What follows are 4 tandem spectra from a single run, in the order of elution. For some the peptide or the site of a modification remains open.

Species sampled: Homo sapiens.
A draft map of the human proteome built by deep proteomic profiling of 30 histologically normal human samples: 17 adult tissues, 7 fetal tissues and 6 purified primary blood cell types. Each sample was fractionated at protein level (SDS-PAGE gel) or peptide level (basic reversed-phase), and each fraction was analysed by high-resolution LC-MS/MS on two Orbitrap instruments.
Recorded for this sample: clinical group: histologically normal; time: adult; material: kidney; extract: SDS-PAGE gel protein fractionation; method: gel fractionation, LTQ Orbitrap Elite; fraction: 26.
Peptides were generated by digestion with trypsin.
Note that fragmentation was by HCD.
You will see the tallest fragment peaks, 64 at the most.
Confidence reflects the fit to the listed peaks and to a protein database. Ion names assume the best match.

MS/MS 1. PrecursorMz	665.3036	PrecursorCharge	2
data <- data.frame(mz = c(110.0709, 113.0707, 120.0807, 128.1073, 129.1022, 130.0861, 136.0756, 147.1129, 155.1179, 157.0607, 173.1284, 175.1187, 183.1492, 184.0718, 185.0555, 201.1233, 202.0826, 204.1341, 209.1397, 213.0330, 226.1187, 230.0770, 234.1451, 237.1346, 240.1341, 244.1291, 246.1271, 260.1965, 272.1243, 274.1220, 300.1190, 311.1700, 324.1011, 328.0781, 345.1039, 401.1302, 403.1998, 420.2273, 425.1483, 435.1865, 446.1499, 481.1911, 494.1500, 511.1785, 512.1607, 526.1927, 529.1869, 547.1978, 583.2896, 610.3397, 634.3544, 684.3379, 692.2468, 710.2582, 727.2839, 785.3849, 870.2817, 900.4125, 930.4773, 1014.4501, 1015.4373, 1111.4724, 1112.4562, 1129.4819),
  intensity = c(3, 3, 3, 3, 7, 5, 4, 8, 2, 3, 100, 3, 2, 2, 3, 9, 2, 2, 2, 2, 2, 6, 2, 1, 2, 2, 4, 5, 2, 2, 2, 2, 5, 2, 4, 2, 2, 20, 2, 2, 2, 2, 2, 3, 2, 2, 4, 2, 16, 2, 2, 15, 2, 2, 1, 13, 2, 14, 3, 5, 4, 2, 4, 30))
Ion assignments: 147.11 [y1]; 260.20 [y2]; 420.23 [y3]; 583.29 [y4]; 684.34 [y5]; 785.38 [y6]; 900.41 [y7]; 1015.44 [y8]; 1129.48 [y9]; 201.12 [b2]; 129.10 [y1-H2O]; 130.09 [y1-NH3]; 403.20 [y3-NH3]; 1111.47 [y9-H2O]; 1112.46 [y9-NH3]; 173.13 [a2]; 202.08 [internal-NN[Deamidated]-CO]; 230.08 [internal-NN[Deamidated]]; 246.13 [internal-C[Carbamidomethyl]I-CO]; 274.12 [internal-C[Carbamidomethyl]I]; 324.10 [internal-YC[Carbamidomethyl]]; 345.10 [internal-NN[Deamidated]D]; 425.15 [internal-TYC[Carbamidomethyl]]; 446.15 [internal-NN[Deamidated]DT]; 481.19 [internal-DTTY]; 526.19 [internal-TTYC[Carbamidomethyl]]; 136.08 [imm(Y)]
Sequences that fit:
1. SINN[Deamidated]DTTYC[Carbamidomethyl]IK, 0.70
2. SIN[Deamidated]NDTTYC[Carbamidomethyl]IK, 0.30

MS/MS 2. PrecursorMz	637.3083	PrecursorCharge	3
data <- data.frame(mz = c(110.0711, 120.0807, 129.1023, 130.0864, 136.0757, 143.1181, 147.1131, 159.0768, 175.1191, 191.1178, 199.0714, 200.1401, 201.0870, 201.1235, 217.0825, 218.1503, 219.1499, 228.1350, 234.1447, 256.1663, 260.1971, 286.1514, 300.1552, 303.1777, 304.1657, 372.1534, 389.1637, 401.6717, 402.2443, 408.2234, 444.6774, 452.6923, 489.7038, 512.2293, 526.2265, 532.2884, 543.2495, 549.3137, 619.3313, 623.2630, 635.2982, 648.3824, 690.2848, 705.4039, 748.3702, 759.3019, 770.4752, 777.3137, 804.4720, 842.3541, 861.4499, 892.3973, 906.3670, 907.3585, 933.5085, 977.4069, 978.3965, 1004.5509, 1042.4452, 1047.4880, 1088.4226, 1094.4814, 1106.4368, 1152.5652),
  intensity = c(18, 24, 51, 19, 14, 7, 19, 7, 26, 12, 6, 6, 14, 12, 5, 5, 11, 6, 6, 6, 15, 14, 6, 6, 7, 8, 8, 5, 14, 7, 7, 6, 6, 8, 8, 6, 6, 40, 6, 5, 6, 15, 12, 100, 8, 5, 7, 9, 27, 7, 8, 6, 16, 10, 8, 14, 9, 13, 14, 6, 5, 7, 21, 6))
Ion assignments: 175.12 [y1]; 303.18 [y2]; 402.24 [y3]; 549.31 [y4]; 648.38 [y5]; 705.40 [y6]; 804.47 [y7]; 933.51 [y8]; 1004.55 [y9]; 748.37 [y13^2+]; 286.15 [b2]; 543.25 [b4]; 690.28 [b5]; 777.31 [b6]; 389.16 [b6^2+]; 906.37 [b7]; 977.41 [b8]; 1106.44 [b9]; 532.29 [y4-NH3]; 526.23 [b4-NH3]; 759.30 [b6-H2O]; 444.68 [b7-H2O^2+]; 1042.45 [b9-CH4SO]; 1088.42 [b9-H2O]; 623.26 [b11-NH3^2+]; 199.07 [internal-SE-H2O]; 200.14 [internal-VQ-CO]; 201.09 [internal-EA]; 217.08 [internal-SE]; 228.14 [internal-VQ]; 256.17 [internal-VGV]; 300.16 [internal-AEV]; 304.17 [internal-GVF]; 120.08 [imm(F)]
Sequences that fit:
1. EREQM[Oxidation]SEAEVGVFVQR, 0.99
Bonds covered: 14 of 15

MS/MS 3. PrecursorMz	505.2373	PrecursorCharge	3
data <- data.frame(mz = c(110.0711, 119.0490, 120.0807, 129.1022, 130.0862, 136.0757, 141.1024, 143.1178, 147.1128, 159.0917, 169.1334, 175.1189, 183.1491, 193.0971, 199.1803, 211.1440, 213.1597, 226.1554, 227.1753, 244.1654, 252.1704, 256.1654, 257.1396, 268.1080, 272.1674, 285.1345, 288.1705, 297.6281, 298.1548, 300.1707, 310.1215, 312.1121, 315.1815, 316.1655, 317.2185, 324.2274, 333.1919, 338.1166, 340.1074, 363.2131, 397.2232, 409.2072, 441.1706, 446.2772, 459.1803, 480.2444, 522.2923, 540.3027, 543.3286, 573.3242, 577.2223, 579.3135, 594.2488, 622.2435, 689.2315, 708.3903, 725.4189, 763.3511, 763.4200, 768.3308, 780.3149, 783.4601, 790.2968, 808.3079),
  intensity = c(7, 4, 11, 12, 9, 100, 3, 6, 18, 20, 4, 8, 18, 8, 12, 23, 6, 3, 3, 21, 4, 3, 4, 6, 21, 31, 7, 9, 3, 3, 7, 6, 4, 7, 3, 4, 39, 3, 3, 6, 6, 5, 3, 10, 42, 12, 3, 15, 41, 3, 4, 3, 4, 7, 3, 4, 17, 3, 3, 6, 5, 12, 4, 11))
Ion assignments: 147.11 [y1]; 333.19 [y2]; 446.28 [y3]; 543.33 [y4]; 272.17 [y4^2+]; 763.42 [y6]; 459.18 [b3]; 622.24 [b4]; 808.31 [b6]; 129.10 [y1-H2O]; 130.09 [y1-NH3]; 315.18 [y2-H2O]; 316.17 [y2-NH3]; 441.17 [b3-H2O]; 790.30 [b6-H2O]; 594.25 [a4]; 780.31 [a6]; 183.15 [internal-PL-CO]; 211.14 [internal-PL]; 300.17 [internal-LW]; 397.22 [internal-PLW]; 110.07 [imm(H)]; 120.08 [imm(F)]; 136.08 [imm(Y)]; 159.09 [imm(W)]
Sequences that fit:
1. [Carbamyl]-FHMYEGYPLWK, 0.99
Bonds covered: 8 of 10

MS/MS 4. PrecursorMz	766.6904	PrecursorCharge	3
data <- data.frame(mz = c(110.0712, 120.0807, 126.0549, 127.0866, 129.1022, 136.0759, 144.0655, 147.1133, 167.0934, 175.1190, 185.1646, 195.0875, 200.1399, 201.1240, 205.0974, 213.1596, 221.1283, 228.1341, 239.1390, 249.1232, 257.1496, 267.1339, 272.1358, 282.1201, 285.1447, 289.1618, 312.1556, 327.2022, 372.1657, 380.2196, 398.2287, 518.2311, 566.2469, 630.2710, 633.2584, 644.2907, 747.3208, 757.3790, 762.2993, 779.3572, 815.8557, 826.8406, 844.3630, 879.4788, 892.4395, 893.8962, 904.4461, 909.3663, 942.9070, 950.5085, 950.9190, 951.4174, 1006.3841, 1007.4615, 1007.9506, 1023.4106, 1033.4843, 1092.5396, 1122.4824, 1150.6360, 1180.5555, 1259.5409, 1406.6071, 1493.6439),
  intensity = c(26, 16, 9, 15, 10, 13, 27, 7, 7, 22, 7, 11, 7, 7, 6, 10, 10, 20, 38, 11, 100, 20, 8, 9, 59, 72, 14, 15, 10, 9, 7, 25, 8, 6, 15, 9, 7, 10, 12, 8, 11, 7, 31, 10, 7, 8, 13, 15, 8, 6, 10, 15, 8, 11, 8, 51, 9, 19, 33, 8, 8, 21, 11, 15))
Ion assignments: 175.12 [y1]; 289.16 [y2]; 518.23 [y4]; 633.26 [y5]; 762.30 [y6]; 909.37 [y7]; 1023.41 [y8]; 1122.48 [y9]; 1259.54 [y10]; 630.27 [y10^2+]; 1406.61 [y11]; 1493.64 [y12]; 747.32 [y12^2+]; 815.86 [y13^2+]; 844.36 [y14^2+]; 893.90 [y15^2+]; 950.92 [y16^2+]; 1007.46 [y17^2+]; 285.14 [b2]; 398.23 [b3]; 272.14 [y2-NH3]; 1006.38 [y8-NH3]; 267.13 [b2-H2O]; 380.22 [b3-H2O]; 144.07 [a1]; 257.15 [a2]; 167.09 [internal-GH-CO]; 195.09 [internal-GH]; 200.14 [internal-IN-CO]; 228.13 [internal-IN]; 282.12 [internal-GHS]; 327.20 [internal-INV]; 372.17 [internal-HSF]; 110.07 [imm(H)]; 120.08 [imm(F)]; 951.42 [y16^2+ M+1]
Sequences that fit:
1. [Acetyl]-EIINVGHSFHVNFEDNDNR, 0.99
Bonds covered: 16 of 18